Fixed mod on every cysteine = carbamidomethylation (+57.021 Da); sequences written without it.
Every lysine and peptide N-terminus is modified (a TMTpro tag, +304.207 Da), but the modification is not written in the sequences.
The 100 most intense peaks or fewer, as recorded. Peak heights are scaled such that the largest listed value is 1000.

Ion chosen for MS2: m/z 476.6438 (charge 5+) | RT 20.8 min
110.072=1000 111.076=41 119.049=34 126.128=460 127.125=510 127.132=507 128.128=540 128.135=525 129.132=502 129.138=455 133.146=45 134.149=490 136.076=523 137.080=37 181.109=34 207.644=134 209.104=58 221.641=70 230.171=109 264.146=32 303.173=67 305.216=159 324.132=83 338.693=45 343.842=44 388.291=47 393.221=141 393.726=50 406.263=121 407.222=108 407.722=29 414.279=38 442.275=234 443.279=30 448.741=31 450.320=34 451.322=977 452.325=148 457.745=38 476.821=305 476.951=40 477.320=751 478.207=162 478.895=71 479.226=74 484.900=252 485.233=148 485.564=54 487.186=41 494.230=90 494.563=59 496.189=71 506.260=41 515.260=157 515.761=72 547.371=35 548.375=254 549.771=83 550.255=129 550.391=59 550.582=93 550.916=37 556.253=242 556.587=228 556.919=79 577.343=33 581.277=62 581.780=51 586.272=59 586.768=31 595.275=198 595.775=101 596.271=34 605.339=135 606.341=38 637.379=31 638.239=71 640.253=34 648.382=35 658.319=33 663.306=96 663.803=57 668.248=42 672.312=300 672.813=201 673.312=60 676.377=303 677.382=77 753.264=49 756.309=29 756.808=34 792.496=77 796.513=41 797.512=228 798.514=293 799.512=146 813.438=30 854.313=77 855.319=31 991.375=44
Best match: HYAHTDCPGHADYVK
Estimated confidence: 99%
Monoisotopic mass: 2378.1723 Da | Matched intensity: 70% | Bonds covered: 12 of 14 | From protein: Elongation factor Tu, mitochondrial (Tufm, Q8BFR5) | Measured neutral mass: 2378.183 Da | Stretches of unproven order: P8-G9, A11-D12
Fragment ions: 110.072 (Imm-H), 111.076 (Imm-H isotope), 126.128 (tag reporter), 127.125 (tag reporter), 127.132 (tag reporter), 128.128 (tag reporter), 128.135 (tag reporter), 129.132 (tag reporter), 129.138 (tag reporter), 133.146 (tag reporter), 134.149 (tag reporter), 136.076 (Imm-Y), 137.080 (Imm-Y isotope), 181.109 (int AH-CO), 209.104 (int AH), 221.641 (b1^2+), 303.173 (b2^2+), 305.216 (cleaved tag), 324.132 (int HAD), 338.693 (b3^2+), 343.842 (b6^3+), 407.222 (b4^2+), 407.722 (b4^2+ isotope), 414.279 (a1), 442.275 (b1), 443.279 (b1 isotope), 448.741 (b5-H2O^2+), 451.322 (y1), 452.325 (y1 isotope), 457.745 (b5^2+), 478.207 (int PGHAD), 494.230 (b10^3+), 494.563 (b10^3+ isotope), 506.260 (b6-H2O^2+), 515.260 (b6^2+), 515.761 (b6^2+ isotope), 550.391 (y2), 556.253 (b12^3+), 556.587 (b12^3+ isotope), 556.919 (b12^3+ 2nd isotope), 577.343 (a2), 586.272 (b7-H2O^2+), 595.275 (b7^2+), 595.775 (b7^2+ isotope), 605.339 (b2), 606.341 (b2 isotope), 648.382 (a3), 663.306 (b9-H2O^2+), 663.803 (b9-H2O^2+ isotope), 672.312 (b9^2+), 672.813 (b9^2+ isotope), 673.312 (b9^2+ 2nd isotope), 676.377 (b3), 677.382 (b3 isotope), 813.438 (b4)

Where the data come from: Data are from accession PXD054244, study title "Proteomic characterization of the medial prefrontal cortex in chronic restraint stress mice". The sample was obtained from Mus musculus. Conditions of this sample: material: medial prefrontal cortex. The protease here was trypsin. Instrument: Orbitrap Fusion Lumos.